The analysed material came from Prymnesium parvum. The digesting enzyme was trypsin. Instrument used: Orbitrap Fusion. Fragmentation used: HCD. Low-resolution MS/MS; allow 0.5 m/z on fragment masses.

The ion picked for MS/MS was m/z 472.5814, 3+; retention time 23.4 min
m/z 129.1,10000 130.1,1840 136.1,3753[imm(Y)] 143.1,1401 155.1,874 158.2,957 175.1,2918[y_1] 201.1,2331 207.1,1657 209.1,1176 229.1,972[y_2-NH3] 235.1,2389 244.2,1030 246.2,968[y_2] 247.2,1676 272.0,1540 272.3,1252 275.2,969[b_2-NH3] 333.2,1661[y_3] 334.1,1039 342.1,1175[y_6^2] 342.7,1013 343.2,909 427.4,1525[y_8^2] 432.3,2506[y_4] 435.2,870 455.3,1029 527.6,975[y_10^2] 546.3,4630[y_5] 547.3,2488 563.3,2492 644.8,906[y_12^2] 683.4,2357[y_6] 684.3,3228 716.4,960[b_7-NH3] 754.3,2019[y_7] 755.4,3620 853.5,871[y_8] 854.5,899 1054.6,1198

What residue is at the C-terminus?
R, that is, arginine.

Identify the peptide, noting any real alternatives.
KYAAEVAHNVSAR 99%

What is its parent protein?
60S ribosomal protein L32 (AB1Y20_016503, A0AB34ICY6), residues 92 to 104.

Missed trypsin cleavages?
Number missed: 1, directly after K1.